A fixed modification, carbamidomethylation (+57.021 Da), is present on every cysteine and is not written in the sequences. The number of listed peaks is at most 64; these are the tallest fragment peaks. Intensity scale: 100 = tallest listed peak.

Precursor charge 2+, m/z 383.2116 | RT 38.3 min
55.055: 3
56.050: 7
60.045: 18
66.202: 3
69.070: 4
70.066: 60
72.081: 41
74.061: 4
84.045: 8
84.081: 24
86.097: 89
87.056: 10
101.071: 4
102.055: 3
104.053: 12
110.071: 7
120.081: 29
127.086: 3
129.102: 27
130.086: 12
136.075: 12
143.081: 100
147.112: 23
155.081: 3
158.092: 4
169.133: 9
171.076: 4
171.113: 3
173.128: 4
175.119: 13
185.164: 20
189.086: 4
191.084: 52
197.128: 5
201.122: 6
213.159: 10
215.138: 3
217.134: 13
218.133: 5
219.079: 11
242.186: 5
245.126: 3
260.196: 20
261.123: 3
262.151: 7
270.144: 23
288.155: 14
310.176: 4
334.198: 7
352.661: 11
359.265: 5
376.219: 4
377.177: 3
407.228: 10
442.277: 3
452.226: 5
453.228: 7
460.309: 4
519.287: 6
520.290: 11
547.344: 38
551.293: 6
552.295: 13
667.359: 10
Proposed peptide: SMSTVIK
Confidence: 0.50
Also possible: SMSTVLK, probability 0.50
Observed mass: 764.409 Da
Fragment ions (best match): a1 = 60.045 | imm. V = 72.081 | imm. T = 74.061 | imm. K-NH3 = 84.081 | imm. L/I = 86.097 | imm. M = 104.053 | y1-H2O = 129.102 | y1-NH3 = 130.086 | y1 = 147.112 | a2 = 191.084 | b2 = 219.079 | y2-H2O = 242.186 | y2 = 260.196 | int. STV-H2O = 270.144 | int. STV = 288.155 | y3 = 359.265 | y4 = 460.309 | y5 = 547.344

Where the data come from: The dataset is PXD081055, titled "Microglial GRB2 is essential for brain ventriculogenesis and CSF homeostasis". The sample originates from Mus musculus. Experimental condition: material: whole brain; genotype: wild type (Grb2 fl/fl control). Protein digestion was performed with trypsin. Instrument and fragmentation method: Q Exactive Plus, HCD.